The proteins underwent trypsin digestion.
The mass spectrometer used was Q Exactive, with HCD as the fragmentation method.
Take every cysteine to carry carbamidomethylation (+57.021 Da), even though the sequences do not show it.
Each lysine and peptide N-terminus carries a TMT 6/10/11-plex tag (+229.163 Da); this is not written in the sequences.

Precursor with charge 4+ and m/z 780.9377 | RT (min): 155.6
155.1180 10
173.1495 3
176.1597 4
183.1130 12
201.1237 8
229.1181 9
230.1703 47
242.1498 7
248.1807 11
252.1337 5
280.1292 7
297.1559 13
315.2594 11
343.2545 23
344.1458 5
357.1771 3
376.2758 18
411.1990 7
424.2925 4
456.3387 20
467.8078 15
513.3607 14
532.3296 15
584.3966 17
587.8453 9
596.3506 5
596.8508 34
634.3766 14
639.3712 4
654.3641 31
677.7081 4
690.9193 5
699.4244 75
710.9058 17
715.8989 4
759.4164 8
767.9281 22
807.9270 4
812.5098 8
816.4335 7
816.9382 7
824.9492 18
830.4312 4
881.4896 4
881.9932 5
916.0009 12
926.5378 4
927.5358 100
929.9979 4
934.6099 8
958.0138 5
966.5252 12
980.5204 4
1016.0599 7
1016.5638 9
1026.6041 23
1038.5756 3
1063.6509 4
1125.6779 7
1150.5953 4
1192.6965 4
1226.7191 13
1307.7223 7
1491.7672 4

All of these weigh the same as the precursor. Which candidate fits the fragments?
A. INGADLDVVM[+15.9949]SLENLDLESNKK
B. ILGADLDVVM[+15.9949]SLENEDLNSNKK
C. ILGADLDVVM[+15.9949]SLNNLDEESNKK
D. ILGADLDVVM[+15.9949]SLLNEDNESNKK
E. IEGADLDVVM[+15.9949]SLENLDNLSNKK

C - ILGADLDVVM[+15.9949]SLNNLDEESNKK. Counting the matched b and y ions gives 7 for A, 15 for B, 23 for C, 17 for D and 5 for E.

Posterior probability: 0.90
Matched peaks: 927.5358 (b7), 699.4244 (b5), 230.1703 (cleaved tag), 596.8508 (y6²⁺), 654.3641 (y7²⁺), 1026.6041 (b8), 343.2545 (b1), 767.9281 (y9²⁺), 456.3387 (b2), 824.9492 (y10²⁺), 376.2758 (y1), 710.9058 (y8²⁺), 584.3966 (b4), 467.8078 (y4²⁺), 532.3296 (y5²⁺), 513.3607 (b3), 916.0009 (y12-H2O²⁺), 183.1130 (int(SL-H2O)), 315.2594 (a1), 587.8453 (y6-H2O²⁺), 229.1181 (int(DL)), 201.1237 (int(SL)), 812.5098 (b6), 934.6099 (y4), 759.4164 (y9-NH3²⁺), 816.9382 (y10-NH3²⁺ isotope), 1307.7223 (y7), 816.4335 (y10-NH3²⁺), 1125.6779 (b9), 242.1498 (int(LGA)), 344.1458 (int(DLD)), 881.9932 (y11²⁺ isotope), 424.2925 (y3²⁺), 1063.6509 (y5), 881.4896 (y11²⁺), 1192.6965 (y6), 357.1771 (int(LGAD))